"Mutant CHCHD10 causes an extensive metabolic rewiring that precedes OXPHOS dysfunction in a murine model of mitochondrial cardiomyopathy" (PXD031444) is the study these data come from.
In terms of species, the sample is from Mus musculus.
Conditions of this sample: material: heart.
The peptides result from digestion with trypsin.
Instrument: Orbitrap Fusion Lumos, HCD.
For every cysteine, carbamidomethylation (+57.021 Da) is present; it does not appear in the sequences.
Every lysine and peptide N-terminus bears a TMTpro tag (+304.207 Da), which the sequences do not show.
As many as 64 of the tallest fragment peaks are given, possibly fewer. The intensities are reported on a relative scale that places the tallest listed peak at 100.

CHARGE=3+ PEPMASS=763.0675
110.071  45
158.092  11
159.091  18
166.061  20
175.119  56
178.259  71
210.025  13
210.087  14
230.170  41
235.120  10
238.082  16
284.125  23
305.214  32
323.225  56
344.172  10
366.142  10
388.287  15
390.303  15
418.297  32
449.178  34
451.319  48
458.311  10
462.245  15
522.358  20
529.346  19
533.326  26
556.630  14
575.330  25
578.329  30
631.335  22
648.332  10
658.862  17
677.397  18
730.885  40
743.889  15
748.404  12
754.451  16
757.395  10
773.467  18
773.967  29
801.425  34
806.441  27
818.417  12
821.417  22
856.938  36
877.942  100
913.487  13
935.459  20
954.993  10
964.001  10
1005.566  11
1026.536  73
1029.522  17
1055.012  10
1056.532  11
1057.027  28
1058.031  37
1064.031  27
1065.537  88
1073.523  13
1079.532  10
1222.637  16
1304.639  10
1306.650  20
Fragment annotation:
175.119 → y(1)
462.245 → y(3)
575.330 → y(4)
801.425 → y(6)
1026.536 → y(8)
877.942 → y(14)^2+
935.459 → y(15)^2+
418.297 → b(1)
533.326 → b(2)
821.417 → b(4)
631.335 → b(8)^2+
743.889 → b(10)^2+
856.938 → b(12)^2+
913.487 → b(13)^2+
964.001 → b(14)^2+
158.092 → y(1)-17
344.172 → y(2)-17
1222.637 → y(10)-17
954.993 → b(14)-18^2+
390.303 → a(1)
757.395 → parent-17^3+
159.091 → W immonium
305.214 → tag ion
Putative peptide: LDCQVQGRPQPEITWR (0.99)
Elemental formula: C93[13C]7H160N28[15N]2O29S
Monoisotopic mass: 2286.1864 Da
Cleavages seen: 9 of 15
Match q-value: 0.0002
Measured neutral mass: 2286.181 Da
Order taken from the database: C3-Q4, V5-R8, P9-Q10, P11-E12